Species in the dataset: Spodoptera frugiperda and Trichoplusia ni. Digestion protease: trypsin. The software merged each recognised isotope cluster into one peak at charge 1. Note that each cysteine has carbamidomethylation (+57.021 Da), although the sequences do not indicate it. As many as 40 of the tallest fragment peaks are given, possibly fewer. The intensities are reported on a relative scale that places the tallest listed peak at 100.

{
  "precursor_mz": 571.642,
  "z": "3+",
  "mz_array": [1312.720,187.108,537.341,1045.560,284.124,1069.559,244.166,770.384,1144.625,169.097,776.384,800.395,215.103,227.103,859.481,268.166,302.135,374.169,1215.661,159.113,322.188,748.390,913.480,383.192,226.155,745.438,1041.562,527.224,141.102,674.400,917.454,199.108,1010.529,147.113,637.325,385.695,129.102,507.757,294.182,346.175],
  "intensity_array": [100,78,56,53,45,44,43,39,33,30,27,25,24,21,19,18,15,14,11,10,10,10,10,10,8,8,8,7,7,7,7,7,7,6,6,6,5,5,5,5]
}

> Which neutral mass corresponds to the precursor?
With 1.00728 as the proton mass, (m/z − 1.00728) × 3 = 1711.904 Da.

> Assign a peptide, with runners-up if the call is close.
DVSVPAVWNAHPPVPK
Reliability: 0.99
Runners-up: none in contention

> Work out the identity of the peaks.
129.10 y1-H2O+ | 141.10 PA-CO internal | 147.11 y1+ | 169.10 PA internal | 187.11 a2+ | 215.10 b2+ | 226.16 y2-H2O+ | 244.17 y2+ | 268.17 VPA internal | 284.12 b3-H2O+ | 294.18 PPV internal | 302.14 b3+ | 383.19 b4-H2O+ | 537.34 y5+ | 637.33 b12++ | 674.40 y6+ | 745.44 y7+ | 859.48 y8+ | 1045.56 y9+ | 1144.63 y10+ | 1215.66 y11+ | 1312.72 y12+

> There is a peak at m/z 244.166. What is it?
Ion: y2+. m/z: 244.166. Corresponds to the last 2 residues (PK), charge 1+.